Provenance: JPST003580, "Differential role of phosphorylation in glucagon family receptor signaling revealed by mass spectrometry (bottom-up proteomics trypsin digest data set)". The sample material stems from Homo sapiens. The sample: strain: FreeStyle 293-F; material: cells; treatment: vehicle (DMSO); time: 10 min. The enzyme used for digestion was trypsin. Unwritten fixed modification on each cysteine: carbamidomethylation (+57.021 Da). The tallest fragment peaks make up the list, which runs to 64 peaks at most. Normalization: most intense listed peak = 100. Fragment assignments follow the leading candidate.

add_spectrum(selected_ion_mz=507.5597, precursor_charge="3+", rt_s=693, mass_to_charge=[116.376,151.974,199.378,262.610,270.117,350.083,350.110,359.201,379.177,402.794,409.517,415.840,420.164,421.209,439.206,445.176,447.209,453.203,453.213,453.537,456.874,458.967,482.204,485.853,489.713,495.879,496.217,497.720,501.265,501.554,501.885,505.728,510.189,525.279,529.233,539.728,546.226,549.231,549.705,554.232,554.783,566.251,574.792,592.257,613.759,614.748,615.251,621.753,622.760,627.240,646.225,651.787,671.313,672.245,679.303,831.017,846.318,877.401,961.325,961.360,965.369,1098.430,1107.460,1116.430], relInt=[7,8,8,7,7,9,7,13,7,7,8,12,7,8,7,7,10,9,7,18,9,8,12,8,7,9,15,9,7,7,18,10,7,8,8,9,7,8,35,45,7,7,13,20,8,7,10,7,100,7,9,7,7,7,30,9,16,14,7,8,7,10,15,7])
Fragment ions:
592.257,y6+
877.401,y8+ +RE
439.206,y8++
1107.460,y10+ +DD
554.232,y10++
622.760,y11++ +H
679.303,y12++ +L
453.203,y12+++
613.759,y11-H2O++
549.231,b9-H2O++
621.753,b11-NH3++
501.554,prec-H2O+++
501.885,prec-NH3+++
Peptide: YLHDDREGEGSDK - 0.99
Share of listed intensity explained: 38%
Bond coverage: 5 of 12
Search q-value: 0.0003
Protein: Thyroid hormone receptor-associated protein 3 (THRAP3, Q9Y2W1)
Residues: 881-893